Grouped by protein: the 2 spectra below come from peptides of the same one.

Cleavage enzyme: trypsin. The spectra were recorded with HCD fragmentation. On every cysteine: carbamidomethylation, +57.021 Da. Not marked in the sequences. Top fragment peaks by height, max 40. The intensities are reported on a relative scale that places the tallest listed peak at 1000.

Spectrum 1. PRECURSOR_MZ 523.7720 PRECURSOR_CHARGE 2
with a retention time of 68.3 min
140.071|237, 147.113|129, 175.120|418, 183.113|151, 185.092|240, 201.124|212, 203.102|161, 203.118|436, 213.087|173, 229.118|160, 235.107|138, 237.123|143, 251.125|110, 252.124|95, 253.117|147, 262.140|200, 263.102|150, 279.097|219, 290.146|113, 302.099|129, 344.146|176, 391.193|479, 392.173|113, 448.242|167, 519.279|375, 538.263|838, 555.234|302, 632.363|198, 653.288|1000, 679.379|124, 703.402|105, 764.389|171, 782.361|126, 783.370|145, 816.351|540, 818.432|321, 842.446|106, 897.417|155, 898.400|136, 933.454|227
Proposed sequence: LDDAIASVDK (confident, 99%)
Assigned peaks: 147.11: y1 | 201.12: a2 | 229.12: b2 | 262.14: y2 | 302.10: DDA internal | 344.15: b3 | 448.24: y4 | 519.28: y5 | 632.36: y6 | 703.40: y7 | 818.43: y8 | 933.45: y9

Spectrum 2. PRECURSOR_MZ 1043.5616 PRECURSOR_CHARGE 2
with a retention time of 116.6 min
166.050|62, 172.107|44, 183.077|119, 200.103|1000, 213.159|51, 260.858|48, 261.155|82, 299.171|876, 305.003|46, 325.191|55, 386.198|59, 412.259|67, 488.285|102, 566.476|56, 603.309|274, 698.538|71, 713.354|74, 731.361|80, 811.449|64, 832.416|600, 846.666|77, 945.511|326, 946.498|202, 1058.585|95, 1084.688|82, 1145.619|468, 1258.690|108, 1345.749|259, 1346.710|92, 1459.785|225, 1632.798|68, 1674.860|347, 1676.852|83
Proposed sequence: AQVINTNSLSLITQN[+0.9840]NINK (probable, 90%); or AQVINTNSLSLITQNN[+0.9840]INK (unlikely, 5%)
The site of the modification is ambiguous.
Assigned peaks for the first candidate: 172.11: a2 | 183.08: b2-NH3 | 200.10: b2 | 213.16: VI internal | 261.16: y2 | 299.17: b3 | 412.26: b4 | 488.29: y4 | 603.31: y5 | 731.36: y6 | 832.42: y7 | 945.51: y8 | 1058.59: y9 | 1145.62: y10 | 1258.69: y11 | 1345.75: y12 | 1459.79: y13 | 1674.86: y15

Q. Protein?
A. Flagellin (fliC, P04949, Escherichia coli).

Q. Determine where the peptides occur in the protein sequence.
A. AQVINTNSLSLITQNNINK (2-20), LDDAIASVDK (414-423).

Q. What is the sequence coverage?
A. Residues covered: 29; residues in the protein: 498; coverage: 6%.